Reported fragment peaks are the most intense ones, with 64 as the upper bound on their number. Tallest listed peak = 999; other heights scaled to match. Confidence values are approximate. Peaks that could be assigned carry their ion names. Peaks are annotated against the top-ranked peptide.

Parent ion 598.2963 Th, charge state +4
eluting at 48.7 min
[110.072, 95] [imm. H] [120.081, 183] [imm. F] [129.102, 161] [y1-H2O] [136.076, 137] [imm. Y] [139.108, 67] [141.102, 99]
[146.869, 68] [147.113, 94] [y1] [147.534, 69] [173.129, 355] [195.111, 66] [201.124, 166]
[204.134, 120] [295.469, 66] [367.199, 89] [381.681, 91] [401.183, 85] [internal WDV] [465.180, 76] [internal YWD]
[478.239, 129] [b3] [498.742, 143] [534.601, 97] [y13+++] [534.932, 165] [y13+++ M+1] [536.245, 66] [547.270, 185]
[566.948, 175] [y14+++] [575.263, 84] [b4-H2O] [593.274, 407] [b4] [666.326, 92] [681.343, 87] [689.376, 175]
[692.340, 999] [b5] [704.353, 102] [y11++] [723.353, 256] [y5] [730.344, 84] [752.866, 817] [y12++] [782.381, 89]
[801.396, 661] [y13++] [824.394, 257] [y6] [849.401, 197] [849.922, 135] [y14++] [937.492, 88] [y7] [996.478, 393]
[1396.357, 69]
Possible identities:
1) KYWDVPPPGFEHITPM(cam)QYK - 35%
2) KYWDVPPPGFEHITPMQYK(cam) - 30%
The site of the modification is ambiguous.
Measured neutral mass: 2389.156 Da

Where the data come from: The material is from Homo sapiens. Recorded for this sample: material: cell lysate affinity pull-down. The proteins underwent trypsin digestion. MS/MS on Q Exactive Plus, fragmentation by HCD.